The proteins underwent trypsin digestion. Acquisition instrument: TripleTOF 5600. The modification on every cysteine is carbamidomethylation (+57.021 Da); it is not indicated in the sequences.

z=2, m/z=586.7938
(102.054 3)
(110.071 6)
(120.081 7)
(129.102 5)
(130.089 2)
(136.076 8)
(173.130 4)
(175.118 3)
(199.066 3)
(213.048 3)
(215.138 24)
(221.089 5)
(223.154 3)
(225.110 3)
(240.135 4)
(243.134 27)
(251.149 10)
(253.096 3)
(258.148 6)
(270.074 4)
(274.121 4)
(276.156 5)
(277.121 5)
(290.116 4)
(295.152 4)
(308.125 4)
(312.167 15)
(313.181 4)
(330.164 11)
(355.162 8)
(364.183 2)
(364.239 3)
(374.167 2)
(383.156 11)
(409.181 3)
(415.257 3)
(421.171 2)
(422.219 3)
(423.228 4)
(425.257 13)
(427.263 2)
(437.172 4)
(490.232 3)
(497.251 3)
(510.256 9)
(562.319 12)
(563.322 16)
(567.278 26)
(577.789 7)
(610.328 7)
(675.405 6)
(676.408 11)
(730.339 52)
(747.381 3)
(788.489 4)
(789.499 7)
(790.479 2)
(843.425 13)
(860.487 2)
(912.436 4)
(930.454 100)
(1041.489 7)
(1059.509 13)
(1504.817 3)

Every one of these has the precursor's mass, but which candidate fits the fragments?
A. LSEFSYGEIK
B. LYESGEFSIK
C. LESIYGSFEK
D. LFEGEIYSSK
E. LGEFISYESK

(C)

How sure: 99%
Fragment ions: y8 at 930.454, y6 at 730.339, b2 at 243.134, y5 at 567.278, a2 at 215.138, y9 at 1059.509, y7 at 843.425, b3 at 330.164, y4 at 510.256, Y immonium at 136.076, y9-H2O at 1041.489, F immonium at 120.081, prec-H2O^2 at 577.789, y2-H2O at 258.148, y2 at 276.156, internal FE at 277.121, y1-H2O at 129.102, y3 at 423.228, y8-H2O at 912.436, internal YGS-H2O at 290.116, internal YGS at 308.125, y7^2 at 422.219, E immonium at 102.054, y1-NH3 at 130.089, internal GSFE at 421.171